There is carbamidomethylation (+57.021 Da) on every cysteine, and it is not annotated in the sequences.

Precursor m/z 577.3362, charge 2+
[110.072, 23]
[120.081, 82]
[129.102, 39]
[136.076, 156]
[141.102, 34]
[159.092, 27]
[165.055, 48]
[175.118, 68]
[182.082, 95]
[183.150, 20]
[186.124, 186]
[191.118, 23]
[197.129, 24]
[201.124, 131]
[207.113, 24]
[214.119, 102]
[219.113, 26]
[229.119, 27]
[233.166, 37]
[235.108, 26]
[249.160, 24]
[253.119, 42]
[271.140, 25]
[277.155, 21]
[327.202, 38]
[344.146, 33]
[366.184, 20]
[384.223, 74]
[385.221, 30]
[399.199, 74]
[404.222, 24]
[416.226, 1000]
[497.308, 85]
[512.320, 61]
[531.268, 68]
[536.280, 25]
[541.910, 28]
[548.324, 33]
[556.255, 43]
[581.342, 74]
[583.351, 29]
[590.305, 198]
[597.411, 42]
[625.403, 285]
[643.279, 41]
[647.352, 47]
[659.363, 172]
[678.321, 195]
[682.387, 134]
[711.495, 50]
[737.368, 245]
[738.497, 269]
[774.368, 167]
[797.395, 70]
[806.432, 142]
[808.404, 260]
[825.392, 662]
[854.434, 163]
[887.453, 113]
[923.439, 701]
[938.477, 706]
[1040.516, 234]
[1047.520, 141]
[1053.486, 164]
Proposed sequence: KIAAQLLYAY, 0.90
Modified residues: none | Precursor mass error: +3.1 ppm | Matched intensity: 9% | Bonds covered: 4 of 9 | Protein match: DJ-1 family protein (BN1205_031580, B9PZH8) | Location: 247-256 | Protein's organism: Toxoplasma gondii | Order taken from the database: K1-Q5, L7-Y8
Fragment matches: y1 at 182.082, y2 at 253.119, b5 at 512.320, b6 at 625.403, y2-H2O at 235.108, a6 at 597.411, Imm-Y at 136.076
Further peaks fit a co-eluting peptide: NVIFFDPSGR (2+), giving y1 at 175.118, b2 at 214.119, b3 at 327.202, y4 at 416.226, y6 at 678.321, y7 at 825.392, y8 at 938.477

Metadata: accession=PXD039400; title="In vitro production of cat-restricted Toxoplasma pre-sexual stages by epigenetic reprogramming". Organisms in this study: Homo sapiens and Toxoplasma gondii RH. Experimental condition: strain: RH AP2XII-1 mAID / AP2XI-2 mAID; material: infected human foreskin fibroblast cells; genotype: AP2XII-1 and AP2XI-2 conditional double knockdown (auxin-inducible degron); treatment: indole-3-acetic acid (AP2 depletion); time: 48 h; medium: DMEM with 10% fetal bovine serum. Digestion of the proteins employed trypsin. Acquired on Q Exactive HF.